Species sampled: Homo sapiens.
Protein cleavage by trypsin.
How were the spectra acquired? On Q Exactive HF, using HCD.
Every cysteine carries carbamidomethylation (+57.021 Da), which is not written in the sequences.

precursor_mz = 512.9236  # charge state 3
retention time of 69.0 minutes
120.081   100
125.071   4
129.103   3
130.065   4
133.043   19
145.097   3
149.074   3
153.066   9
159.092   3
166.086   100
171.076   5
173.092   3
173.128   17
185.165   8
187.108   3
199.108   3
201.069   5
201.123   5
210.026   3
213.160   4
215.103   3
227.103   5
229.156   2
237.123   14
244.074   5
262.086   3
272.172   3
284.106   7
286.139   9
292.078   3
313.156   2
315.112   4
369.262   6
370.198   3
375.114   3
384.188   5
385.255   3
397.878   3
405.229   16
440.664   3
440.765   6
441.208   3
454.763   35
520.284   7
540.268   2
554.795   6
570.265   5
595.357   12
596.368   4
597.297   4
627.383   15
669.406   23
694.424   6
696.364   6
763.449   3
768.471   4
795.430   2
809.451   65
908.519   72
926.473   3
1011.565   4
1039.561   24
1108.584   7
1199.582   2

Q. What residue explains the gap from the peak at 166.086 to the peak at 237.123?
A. Between the peaks lies a gap of 71.037, matching alanine (A), for which the residue mass is 71.037.

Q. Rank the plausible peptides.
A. LVRPEVDVMCTAF
Match probability: 0.99

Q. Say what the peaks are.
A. 166.09 (y1); 120.08 (imm F); 908.52 (b8); 809.45 (b7); 454.76 (b8 2+); 1039.56 (b9); 133.04 (imm C(cam)); 405.23 (b7 2+); 237.12 (y2); 595.36 (b5); 185.17 (a2); 520.28 (b9 2+); 369.26 (b3); 694.42 (b6); 244.07 (CT-H2O internal); 227.10 (PE internal); 1011.57 (a9); 213.16 (b2); 173.09 (TA internal); 215.10 (VD internal); 199.11 (PE-CO internal); 187.11 (VD-CO internal); 292.08 (MC internal); 145.10 (TA-CO internal); 262.09 (CT internal); 1199.58 (b10); 540.27 (PEVDV internal)

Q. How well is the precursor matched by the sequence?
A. Error in ppm: +0.9 (calculated m/z 512.9232).

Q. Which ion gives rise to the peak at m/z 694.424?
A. That's b6 at m/z 694.424, in other words the first 6 residues (LVRPEV), charge 1+.

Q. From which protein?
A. Albumin (ALB, P02768), residues 139 to 151.

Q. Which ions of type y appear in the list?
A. y1 and y2.